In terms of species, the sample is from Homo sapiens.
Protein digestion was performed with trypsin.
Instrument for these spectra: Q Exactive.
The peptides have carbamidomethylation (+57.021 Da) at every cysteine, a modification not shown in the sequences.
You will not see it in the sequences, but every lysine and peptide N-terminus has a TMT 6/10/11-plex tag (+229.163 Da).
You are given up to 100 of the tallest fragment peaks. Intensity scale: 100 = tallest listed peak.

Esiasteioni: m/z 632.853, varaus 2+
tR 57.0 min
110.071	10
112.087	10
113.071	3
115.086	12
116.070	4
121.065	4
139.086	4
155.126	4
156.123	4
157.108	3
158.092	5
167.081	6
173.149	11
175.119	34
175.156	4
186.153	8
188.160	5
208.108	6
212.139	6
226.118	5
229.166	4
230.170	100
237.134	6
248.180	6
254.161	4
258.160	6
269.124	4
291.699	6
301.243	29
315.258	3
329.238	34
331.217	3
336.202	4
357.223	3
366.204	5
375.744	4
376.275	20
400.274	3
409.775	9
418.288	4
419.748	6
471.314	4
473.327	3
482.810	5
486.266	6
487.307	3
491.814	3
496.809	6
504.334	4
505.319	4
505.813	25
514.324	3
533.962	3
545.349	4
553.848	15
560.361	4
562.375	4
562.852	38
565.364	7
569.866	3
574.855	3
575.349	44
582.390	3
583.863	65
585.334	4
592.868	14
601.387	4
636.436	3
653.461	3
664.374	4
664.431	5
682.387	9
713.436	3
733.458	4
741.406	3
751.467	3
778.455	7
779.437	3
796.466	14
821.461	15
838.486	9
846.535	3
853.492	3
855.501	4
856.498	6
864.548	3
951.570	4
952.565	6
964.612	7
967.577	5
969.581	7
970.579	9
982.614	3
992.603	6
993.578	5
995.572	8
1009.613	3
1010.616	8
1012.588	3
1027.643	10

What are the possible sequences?
VPRVS[Phospho]LER
Chance of being right: 0.99

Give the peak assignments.
112.09: immonium R-NH3, 157.11: y1-H2O+, 158.09: y1-NH3+, 175.12: y1+, 230.17: cleaved tag, 301.24: a1+, 329.24: b1+, 375.74: b5-H3PO4++, 419.75: y7-H3PO4++, 486.27: y4-H3PO4+, 496.81: b7-H3PO4++, 565.36: b3-NH3+, 582.39: b3+, 583.86: prec-H3PO4++, 585.33: y5-H3PO4+, 664.43: b4-NH3+, 838.49: y7-H3PO4+, 992.60: b7-H3PO4+

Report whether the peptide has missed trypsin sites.
Missed after R3; count 1.